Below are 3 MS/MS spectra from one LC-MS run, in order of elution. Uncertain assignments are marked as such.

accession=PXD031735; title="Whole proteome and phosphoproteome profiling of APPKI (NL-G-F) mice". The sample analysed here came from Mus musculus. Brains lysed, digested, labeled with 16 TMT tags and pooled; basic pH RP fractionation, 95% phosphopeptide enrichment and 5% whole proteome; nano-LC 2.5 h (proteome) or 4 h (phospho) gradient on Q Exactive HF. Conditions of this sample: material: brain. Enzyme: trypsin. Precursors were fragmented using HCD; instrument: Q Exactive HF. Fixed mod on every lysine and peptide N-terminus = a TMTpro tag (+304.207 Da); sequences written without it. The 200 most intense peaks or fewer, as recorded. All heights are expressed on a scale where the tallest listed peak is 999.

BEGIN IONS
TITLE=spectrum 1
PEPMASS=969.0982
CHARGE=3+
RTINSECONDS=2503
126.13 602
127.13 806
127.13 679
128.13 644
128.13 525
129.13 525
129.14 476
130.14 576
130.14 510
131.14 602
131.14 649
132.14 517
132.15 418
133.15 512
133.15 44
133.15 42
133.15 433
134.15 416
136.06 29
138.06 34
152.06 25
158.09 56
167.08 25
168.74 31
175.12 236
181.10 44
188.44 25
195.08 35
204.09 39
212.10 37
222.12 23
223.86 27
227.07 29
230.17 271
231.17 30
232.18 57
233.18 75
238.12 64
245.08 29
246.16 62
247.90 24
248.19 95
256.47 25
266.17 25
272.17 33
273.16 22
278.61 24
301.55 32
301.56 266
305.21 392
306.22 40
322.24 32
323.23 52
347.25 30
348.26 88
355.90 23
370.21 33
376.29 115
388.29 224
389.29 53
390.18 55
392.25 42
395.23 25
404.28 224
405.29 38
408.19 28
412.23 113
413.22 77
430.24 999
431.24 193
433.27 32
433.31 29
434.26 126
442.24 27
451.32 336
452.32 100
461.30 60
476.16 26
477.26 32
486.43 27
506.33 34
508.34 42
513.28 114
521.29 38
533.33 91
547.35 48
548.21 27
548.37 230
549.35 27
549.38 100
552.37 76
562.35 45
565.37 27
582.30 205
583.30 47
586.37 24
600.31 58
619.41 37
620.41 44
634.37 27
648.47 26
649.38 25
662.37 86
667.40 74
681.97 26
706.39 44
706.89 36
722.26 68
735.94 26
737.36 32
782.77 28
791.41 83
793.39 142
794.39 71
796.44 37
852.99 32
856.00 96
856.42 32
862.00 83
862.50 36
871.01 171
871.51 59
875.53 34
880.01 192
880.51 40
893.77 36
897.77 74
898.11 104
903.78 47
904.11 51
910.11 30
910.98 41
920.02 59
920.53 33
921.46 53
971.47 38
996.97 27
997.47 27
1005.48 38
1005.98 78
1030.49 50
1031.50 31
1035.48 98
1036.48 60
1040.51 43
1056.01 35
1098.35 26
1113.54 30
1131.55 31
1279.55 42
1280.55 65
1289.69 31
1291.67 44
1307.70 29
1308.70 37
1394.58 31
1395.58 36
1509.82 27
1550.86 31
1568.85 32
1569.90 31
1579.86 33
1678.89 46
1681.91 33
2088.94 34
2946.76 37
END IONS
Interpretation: VEEEEDEDDNKS[Phospho]VST[Phospho]PSAR selected as M+1 - very high, 98%
Matched peaks: y4 (430.24); reporter ion (127.13); reporter ion (127.13); reporter ion (131.14); reporter ion (128.13); reporter ion (126.13); reporter ion (131.14); reporter ion (130.14); reporter ion (128.13); reporter ion (129.13); reporter ion (132.14); reporter ion (133.15); reporter ion (130.14); reporter ion (129.14); reporter ion (133.15); reporter ion (132.15); reporter ion (134.15); cleaved tag (305.21); y1 (175.12); b1 (404.28); y4 isotope (431.24); a1 (376.29); y5-H3PO4 (513.28); y4-H2O (412.23); b6 (1035.48); b2 (533.33); b3 (662.37); b4 (791.41); b12-H3PO4++ isotope (1005.98); y4-NH3 (413.22); b8 isotope (1280.55); y2 (246.16); b6 isotope (1036.48); y6-H3PO4 (600.31); y1-NH3 (158.09); y7-H2O++ (390.18); reporter ion (133.15); reporter ion (133.15); b8 (1279.55); cleaved tag isotope (306.22); b1 isotope (405.29); b12-H3PO4++ (1005.48); b9 isotope (1395.58); b9 (1394.58); a3 (634.37)

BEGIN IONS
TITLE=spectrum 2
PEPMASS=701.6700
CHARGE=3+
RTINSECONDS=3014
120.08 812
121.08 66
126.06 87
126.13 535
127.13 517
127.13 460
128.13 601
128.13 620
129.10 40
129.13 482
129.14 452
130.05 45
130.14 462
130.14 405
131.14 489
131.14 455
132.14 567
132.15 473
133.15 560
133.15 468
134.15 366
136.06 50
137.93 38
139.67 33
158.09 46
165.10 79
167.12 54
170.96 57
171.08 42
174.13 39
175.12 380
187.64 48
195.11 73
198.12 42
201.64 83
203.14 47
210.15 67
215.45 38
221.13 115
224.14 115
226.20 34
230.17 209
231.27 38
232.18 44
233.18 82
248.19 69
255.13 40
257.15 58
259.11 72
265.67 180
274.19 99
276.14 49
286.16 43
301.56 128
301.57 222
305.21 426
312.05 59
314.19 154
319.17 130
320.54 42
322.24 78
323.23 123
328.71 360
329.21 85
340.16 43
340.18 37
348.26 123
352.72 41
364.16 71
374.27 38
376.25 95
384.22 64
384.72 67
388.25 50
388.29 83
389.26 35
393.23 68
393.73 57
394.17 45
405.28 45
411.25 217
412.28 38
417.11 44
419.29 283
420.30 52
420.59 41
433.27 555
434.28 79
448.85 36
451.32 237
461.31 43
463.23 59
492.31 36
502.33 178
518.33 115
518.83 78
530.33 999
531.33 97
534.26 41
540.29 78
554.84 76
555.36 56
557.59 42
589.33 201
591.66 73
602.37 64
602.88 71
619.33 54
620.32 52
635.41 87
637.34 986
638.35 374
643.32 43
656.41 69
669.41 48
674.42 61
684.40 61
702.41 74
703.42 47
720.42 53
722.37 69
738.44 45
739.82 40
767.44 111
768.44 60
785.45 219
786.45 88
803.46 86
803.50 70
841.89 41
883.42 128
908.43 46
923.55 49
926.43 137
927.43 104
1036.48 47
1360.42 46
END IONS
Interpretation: QSS[Phospho]LTFQSSDPEHVR selected as M+1 - low, 45%; alternatively QS[Phospho]SLTFQSSDPEHVR selected as M+1 - very low, 25%; alternatively QSSLT[Phospho]FQSSDPEHVR selected as M+1 - very low, 20%
Positional isomers that this scan does not fully resolve.
Matched peaks, assuming the first: y5 (637.34); imm. F (120.08); reporter ion (128.13); reporter ion (128.13); reporter ion (132.14); reporter ion (133.15); b1 (433.27); reporter ion (126.13); reporter ion (127.13); reporter ion (131.14); reporter ion (129.13); reporter ion (132.15); reporter ion (133.15); reporter ion (130.14); reporter ion (127.13); reporter ion (131.14); reporter ion (129.14); cleaved tag (305.21); reporter ion (130.14); y1 (175.12); y5 isotope (638.35); reporter ion (134.15); y3 (411.25); b3-H3PO4 (589.33); y8 (926.43); y5++ (319.17); b5-H2O (883.42); y8 isotope (927.43); y2 (274.19); b5-H3PO4 (803.46); b1 isotope (434.28); y4 (540.29); PEH internal (364.16); imm. F isotope (121.08); PEHV internal (463.23); y5-H2O (619.33); y5-NH3 (620.32); y9-H2O (1036.48); y1-NH3 (158.09); y8-H2O (908.43); a1 (405.28); a2 (492.31)

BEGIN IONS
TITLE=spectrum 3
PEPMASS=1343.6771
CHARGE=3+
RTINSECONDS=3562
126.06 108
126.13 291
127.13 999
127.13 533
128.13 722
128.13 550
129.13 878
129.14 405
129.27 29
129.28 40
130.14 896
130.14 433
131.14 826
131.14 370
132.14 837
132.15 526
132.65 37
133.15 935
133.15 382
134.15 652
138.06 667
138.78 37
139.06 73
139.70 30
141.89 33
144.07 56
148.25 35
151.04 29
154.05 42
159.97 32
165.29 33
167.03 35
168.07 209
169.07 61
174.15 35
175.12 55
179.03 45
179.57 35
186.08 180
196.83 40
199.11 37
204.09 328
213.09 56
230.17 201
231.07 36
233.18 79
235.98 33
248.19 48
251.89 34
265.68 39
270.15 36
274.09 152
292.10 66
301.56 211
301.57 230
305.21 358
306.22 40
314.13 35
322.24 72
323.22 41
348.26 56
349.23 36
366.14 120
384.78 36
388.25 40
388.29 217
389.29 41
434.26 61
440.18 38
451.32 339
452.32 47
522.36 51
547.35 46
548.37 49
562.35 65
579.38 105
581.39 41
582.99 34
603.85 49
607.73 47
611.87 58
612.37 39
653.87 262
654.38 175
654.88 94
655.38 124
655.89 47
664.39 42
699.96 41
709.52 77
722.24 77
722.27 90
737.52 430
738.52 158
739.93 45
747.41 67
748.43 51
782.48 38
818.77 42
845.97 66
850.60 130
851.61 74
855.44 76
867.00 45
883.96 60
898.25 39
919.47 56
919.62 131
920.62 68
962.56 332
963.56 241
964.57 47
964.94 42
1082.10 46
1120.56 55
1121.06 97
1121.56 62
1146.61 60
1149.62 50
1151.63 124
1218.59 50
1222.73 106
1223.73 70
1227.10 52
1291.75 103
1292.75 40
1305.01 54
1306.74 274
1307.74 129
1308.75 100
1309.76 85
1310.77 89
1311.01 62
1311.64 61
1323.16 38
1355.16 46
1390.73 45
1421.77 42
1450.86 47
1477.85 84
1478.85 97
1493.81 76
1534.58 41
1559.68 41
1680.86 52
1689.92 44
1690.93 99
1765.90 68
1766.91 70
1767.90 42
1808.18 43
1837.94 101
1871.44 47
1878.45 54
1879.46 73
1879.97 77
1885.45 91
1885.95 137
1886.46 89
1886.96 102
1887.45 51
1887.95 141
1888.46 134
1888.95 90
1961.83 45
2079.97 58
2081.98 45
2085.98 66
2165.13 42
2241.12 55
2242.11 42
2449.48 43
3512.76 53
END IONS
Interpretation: KLS[Phospho]SSESPAPDTGSSAASGEADTSRPGTQQK selected as M+2 - very low, 35%; alternatively KLSSS[Phospho]ESPAPDTGSSAASGEADTSRPGTQQK selected as M+2 - very low, 30%; alternatively KLSS[Phospho]SESPAPDTGSSAASGEADTSRPGTQQK selected as M+2 - very low, 20%; alternatively another sequence or form - very low, 15%
Positional isomers that this scan does not fully resolve.
Matched peaks, assuming the first: reporter ion (127.13); reporter ion (133.15); reporter ion (130.14); reporter ion (129.13); reporter ion (132.14); reporter ion (131.14); reporter ion (128.13); reporter ion (134.15); reporter ion (128.13); reporter ion (127.13); reporter ion (132.15); reporter ion (130.14); b1 (737.52); reporter ion (129.14); reporter ion (133.15); reporter ion (131.14); cleaved tag (305.21); y1 (451.32); y6 (962.56); reporter ion (126.13); y9 (1306.74); y9++ (653.87); y6 isotope (963.56); y9++ isotope (654.38); b1 isotope (738.52); b3-H3PO4 (919.62); b2 (850.60); y9 isotope (1307.74); y9++ 3rd isotope (655.38); b6-H3PO4 (1222.73); y2 (579.38); y9 2nd isotope (1308.75); b11-H3PO4 isotope (1690.93); b9-H3PO4 isotope (1478.85); y20++ isotope (1121.06); y9++ 2nd isotope (654.88); b9-H3PO4 (1477.85); a1 (709.52); b2 isotope (851.61); b6-H3PO4 isotope (1223.73); y14 isotope (1766.91); b3-H3PO4 isotope (920.62); y14 (1765.90); y2-NH3 (562.35); y20++ 2nd isotope (1121.56); b6-H3PO4++ (611.87); y20++ (1120.56); y1 isotope (452.32); y6 2nd isotope (964.57); b5-H3PO4++ (547.35); b11-H3PO4 (1689.92); y10 (1421.77); cleaved tag isotope (306.22); b6-H3PO4++ isotope (612.37); ESP internal (314.13)